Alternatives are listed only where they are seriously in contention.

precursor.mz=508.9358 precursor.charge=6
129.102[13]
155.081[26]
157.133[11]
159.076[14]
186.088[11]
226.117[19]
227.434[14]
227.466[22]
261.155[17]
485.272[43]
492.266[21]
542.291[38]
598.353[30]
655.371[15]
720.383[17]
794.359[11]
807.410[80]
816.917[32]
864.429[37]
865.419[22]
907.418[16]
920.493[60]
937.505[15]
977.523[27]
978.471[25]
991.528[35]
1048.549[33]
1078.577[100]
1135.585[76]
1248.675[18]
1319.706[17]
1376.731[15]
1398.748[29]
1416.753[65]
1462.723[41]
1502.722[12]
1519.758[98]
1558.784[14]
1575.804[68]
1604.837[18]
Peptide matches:
- KVADALANAAGH[Carbamidomethyl]LDDLPGALSALSDLHAHK, less likely, 15%
- KVADALANAAGHLD[Carbamidomethyl]DLPGALSALSDLHAHK, less likely, 10%
- KVADALANAAGHLDD[Carbamidomethyl]LPGALSALSDLHAHK, less likely, 10%
Precursor neutral mass: 3047.571 Da
Identified fragments, assuming the first: 129.102 [y1-H2O]; 155.081 [int PG]; 159.076 [int SA]; 186.088 [int AN]; 226.117 [int PGA]; 485.272 [b5]; 492.266 [y4]; 598.353 [b6]; 720.383 [y6]; 807.410 [y7]; 816.917 [b16^2]; 920.493 [y8]; 991.528 [y9]; 1078.577 [y10]; 1319.706 [y13]; 1398.748 [y14-H2O]; 1416.753 [y14]; 1502.722 [b15-NH3]; 1519.758 [b15]

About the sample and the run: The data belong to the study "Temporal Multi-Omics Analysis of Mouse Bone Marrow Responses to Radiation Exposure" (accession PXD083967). Organism(s): Mus musculus. The protease here was trypsin.